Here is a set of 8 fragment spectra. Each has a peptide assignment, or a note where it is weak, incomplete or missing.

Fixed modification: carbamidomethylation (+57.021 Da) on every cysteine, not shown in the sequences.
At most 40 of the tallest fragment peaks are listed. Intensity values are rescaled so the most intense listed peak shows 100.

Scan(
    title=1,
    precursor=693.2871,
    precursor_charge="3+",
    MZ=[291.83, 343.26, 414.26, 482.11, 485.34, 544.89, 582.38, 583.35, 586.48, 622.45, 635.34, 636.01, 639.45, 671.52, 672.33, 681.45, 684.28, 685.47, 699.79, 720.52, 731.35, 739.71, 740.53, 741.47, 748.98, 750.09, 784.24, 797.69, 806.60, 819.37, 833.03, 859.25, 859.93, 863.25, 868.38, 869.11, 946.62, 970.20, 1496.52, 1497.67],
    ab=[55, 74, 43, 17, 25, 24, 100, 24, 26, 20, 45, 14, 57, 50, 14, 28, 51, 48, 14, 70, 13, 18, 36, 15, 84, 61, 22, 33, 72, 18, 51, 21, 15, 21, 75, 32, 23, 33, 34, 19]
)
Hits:
  DAS[Phospho]LIESHDM[Oxidation]DEGPAAPAR (98%)
Modifications: phosphorylation on S3 and oxidation on M10
Share of listed intensity explained: 66%
Precursor neutral mass: 2076.839 Da
Peak identities: {"582.38": "y6+", "748.98": "b13++", "868.38": "b16++", "343.26": "y3+", "806.60": "y15++", "720.52": "b12++", "639.45": "y7+", "291.83": "y6++", "833.03": "b15++", "671.52": "b12-H3PO4++", "414.26": "y4+", "1496.52": "b13+", "485.34": "y5+", "583.35": "y6+ 13C", "946.62": "y17++", "784.24": "b15-H3PO4++", "859.25": "b16-H2O++", "863.25": "y16++", "622.45": "y7-NH3+ or y18-H3PO4+++", "1497.67": "b13+ 13C", "739.71": "b13-H2O++", "819.37": "b16-H3PO4++", "699.79": "b13-H3PO4++"}

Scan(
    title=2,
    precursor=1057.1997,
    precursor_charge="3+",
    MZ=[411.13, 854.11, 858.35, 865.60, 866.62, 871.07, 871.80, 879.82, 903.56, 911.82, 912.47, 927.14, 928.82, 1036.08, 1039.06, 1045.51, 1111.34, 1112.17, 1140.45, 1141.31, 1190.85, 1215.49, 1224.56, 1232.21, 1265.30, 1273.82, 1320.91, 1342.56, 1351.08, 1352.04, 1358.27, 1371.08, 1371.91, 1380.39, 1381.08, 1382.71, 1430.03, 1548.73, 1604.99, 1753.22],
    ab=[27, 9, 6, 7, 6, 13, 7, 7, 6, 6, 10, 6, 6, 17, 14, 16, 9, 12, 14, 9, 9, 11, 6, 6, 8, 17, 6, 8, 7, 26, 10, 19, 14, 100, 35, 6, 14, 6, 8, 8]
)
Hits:
  DANGAGSAGAVGATGNSAPLLPLAASLLGAGVGS[Phospho]PK (85%)
Modifications: phosphorylation on S34
Share of listed intensity explained: 47%
Precursor neutral mass: 3168.577 Da
Peak identities: {"1380.39": "b33++", "411.13": "y3+", "1352.04": "b32++", "1371.08": "y31++ or b33-H2O++", "1273.82": "b30++", "1140.45": "b15-NH3+", "871.07": "y18++", "1141.31": "b15-NH3+ 13C", "1190.85": "y26-H2O++", "865.60": "y9+", "1320.91": "y14+"}

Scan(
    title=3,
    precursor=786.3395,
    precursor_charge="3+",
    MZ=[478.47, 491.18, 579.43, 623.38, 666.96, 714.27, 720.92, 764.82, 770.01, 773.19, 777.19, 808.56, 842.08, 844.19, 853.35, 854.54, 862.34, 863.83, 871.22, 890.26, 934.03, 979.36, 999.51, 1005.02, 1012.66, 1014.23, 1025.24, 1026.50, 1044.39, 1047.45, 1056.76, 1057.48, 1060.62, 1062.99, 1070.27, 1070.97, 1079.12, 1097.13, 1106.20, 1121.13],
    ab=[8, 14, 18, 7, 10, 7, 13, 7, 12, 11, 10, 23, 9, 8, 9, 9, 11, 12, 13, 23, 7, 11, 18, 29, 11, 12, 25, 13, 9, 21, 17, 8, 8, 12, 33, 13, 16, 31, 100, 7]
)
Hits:
  VTAEDCWYGFEQEYTM[Oxidation]LAK (90%)
Modifications: oxidation on M16
Share of listed intensity explained: 61%
Precursor neutral mass: 2355.997 Da
Peak identities: {"1106.20": "b18++", "1070.27": "b17++", "1097.13": "b18-H2O++", "1005.02": "b16-H2O++", "1025.24": "b8+", "808.56": "b13++", "890.26": "b14++", "999.51": "y8+", "579.43": "y5+", "1079.12": "y17++", "871.22": "y7+", "1014.23": "b16++", "979.36": "y15++", "862.34": "b7+", "666.96": "y11++", "853.35": "y7-H2O+", "478.47": "y4+"}

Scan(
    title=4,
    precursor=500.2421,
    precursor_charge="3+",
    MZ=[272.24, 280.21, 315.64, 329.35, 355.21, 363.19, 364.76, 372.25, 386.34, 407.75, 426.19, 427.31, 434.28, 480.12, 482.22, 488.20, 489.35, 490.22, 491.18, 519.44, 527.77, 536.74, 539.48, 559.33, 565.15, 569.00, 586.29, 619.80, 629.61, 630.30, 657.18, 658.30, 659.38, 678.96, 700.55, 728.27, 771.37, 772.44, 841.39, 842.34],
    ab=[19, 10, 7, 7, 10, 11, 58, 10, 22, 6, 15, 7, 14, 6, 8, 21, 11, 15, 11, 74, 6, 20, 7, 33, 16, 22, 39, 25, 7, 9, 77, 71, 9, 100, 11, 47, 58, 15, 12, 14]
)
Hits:
  AAGYVPVLAAS[Phospho]M[Oxidation]PR (99%)
Modifications: phosphorylation on S11 and oxidation on M12
Share of listed intensity explained: 71%
Precursor neutral mass: 1497.704 Da
Peak identities: {"678.96": "y12++", "657.18": "y5+", "519.44": "y9++", "364.76": "y6++", "771.37": "b8+", "728.27": "y6+", "586.29": "y4+", "559.33": "b6+", "569.00": "y10++", "386.34": "b8++", "488.20": "y4-H3PO4+", "272.24": "y2+", "772.44": "b8+ 13C", "434.28": "a5+", "841.39": "y7+", "363.19": "b4+", "280.21": "y5-H3PO4++ or b6++", "372.25": "y7-H3PO4++", "630.30": "y6-H3PO4+", "315.64": "y6-H3PO4++", "329.35": "y5++"}

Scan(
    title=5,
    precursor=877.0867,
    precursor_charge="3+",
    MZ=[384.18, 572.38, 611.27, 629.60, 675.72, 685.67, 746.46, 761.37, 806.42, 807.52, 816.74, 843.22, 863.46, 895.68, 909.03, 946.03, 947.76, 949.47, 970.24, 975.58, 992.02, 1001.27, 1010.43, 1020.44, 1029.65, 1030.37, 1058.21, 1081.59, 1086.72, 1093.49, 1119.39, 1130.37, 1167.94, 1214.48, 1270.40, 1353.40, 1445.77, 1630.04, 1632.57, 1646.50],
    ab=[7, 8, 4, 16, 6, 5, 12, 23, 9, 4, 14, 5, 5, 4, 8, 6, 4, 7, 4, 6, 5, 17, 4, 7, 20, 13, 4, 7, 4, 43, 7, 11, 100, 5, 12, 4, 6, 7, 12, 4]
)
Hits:
  S[Phospho]GAPPPPAIDM[Oxidation]GALAGFLGALGQPDGR (60%)
Precursor neutral mass: 2628.238 Da
Peak identities: {"1167.94": "y24++", "1093.49": "b23++", "1029.65": "b22++", "1001.27": "b21++", "1130.37": "b11+", "572.38": "y5+", "909.03": "b19++", "1119.39": "y23++", "1020.44": "b22-H2O++", "992.02": "b21-H2O++", "611.27": "y6-H2O+", "895.68": "b20-H3PO4++"}

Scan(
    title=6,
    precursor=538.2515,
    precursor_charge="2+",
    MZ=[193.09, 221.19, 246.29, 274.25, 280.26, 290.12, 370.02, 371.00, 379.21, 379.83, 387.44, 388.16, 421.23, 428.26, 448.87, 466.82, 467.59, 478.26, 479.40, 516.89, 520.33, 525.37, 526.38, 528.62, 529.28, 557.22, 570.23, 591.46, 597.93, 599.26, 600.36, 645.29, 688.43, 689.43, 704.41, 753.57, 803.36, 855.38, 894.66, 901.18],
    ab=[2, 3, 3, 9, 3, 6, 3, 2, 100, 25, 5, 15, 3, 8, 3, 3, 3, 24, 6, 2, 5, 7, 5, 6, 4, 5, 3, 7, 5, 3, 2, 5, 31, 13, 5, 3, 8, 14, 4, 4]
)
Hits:
  GYS[Phospho]PIGFVR (99%)
Modifications: phosphorylation on S3
Share of listed intensity explained: 73%
Precursor neutral mass: 1074.488 Da
Peak identities: {"379.21": "y7-H3PO4++", "688.43": "y6+", "478.26": "y4+", "388.16": "b3+", "855.38": "y7+", "689.43": "y6+ 13C", "274.25": "y2+", "803.36": "b8-H3PO4+", "428.26": "y7++", "591.46": "y5+", "479.40": "y4+ 13C", "290.12": "b3-H3PO4+", "704.41": "b7-H3PO4+", "557.22": "b6-H3PO4+", "529.28": "p-H2O++", "421.23": "y3+", "570.23": "a5+", "370.02": "b3-H2O+", "221.19": "b2+", "193.09": "a2+"}

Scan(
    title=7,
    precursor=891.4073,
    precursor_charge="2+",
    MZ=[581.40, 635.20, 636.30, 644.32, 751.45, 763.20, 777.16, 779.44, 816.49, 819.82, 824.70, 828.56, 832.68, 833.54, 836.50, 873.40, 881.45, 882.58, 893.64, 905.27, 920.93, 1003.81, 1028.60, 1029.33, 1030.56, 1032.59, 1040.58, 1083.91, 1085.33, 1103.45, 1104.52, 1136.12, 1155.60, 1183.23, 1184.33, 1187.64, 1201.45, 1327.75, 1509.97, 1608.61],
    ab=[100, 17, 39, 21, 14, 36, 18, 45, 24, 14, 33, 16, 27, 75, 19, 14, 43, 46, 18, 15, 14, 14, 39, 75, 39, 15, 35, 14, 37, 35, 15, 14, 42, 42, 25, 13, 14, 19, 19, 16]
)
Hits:
  VS[Phospho]TSGDDFGGPTPPLVR (65%)
  VSTS[Phospho]GDDFGGPTPPLVR (20%)
  VST[Phospho]SGDDFGGPTPPLVR (15%)
Precursor neutral mass: 1780.800 Da
Peak identities, taking the likeliest candidate: {"581.40": "y5+", "882.58": "p-H2O++", "779.44": "y7+", "1155.60": "y11+", "636.30": "y12++", "1040.58": "y10+", "1103.45": "b12-H3PO4+", "644.32": "b7-H3PO4+", "1327.75": "y13+", "836.50": "y8+", "893.64": "y9+", "1104.52": "b12-H3PO4+ 13C", "905.27": "b10-H3PO4+", "1201.45": "b12+"}

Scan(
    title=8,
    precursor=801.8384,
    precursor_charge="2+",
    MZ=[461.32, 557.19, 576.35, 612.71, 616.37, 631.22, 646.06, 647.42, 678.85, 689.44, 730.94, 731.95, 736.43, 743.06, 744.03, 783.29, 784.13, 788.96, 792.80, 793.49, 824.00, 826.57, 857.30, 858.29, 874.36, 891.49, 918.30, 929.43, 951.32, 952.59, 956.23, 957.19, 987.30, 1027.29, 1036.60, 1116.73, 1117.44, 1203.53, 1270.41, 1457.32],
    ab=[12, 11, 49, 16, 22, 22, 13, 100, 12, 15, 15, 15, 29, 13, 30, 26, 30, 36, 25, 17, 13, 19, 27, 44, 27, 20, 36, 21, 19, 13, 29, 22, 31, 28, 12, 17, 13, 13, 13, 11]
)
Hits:
  M[Oxidation]AT[Phospho]SELQVADQDAK (75%)
  M[Oxidation]ATS[Phospho]ELQVADQDAK (20%)
Precursor neutral mass: 1601.662 Da
Peak identities, taking the likeliest candidate: {"647.42": "y6+", "576.35": "y5+", "858.29": "b8-H3PO4+", "987.30": "y9+", "956.23": "b8+", "1027.29": "b9+", "857.30": "b7+", "874.36": "y8+", "792.80": "p-H2O++", "631.22": "b6-H3PO4+", "616.37": "b5+", "957.19": "b8+ 13C", "929.43": "b9-H3PO4+", "1116.73": "y10+", "1203.53": "y11+", "1270.41": "b11+", "461.32": "y4+"}

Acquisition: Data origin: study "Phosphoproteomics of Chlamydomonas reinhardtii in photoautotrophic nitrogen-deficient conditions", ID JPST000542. The peptides result from digestion with trypsin. Mass spectrometer: LTQ Orbitrap. The fragment scans are low resolution (about ±0.5 m/z).